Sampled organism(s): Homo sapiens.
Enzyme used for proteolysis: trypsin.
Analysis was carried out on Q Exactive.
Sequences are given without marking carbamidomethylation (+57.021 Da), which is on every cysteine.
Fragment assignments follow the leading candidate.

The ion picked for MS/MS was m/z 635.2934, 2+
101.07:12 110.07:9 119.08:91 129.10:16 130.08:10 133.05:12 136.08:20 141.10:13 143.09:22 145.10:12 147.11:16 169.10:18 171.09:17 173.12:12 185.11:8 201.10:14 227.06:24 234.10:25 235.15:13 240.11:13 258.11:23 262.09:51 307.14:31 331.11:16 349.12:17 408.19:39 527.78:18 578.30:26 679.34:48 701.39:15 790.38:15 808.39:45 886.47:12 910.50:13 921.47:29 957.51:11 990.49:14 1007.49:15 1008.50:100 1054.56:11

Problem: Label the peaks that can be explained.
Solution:
y1-NH3: 130.08
y1: 147.11
b2: 262.09
y2: 307.14
b3-H2O: 331.11
b3: 349.12
y3: 408.19
y5: 578.30
y6: 679.34
y7-H2O: 790.38
y7: 808.39
y8: 921.47
y9-H2O: 990.49
y9: 1008.50

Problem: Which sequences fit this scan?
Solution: TCSLETGLTCK - 99%

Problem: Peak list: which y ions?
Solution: y1, y2, y3, y5, y6, y7, y8 and y9.

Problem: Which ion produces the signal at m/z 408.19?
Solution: m/z 408.19 represents y3, namely the last 3 residues (TCK), charge 1+.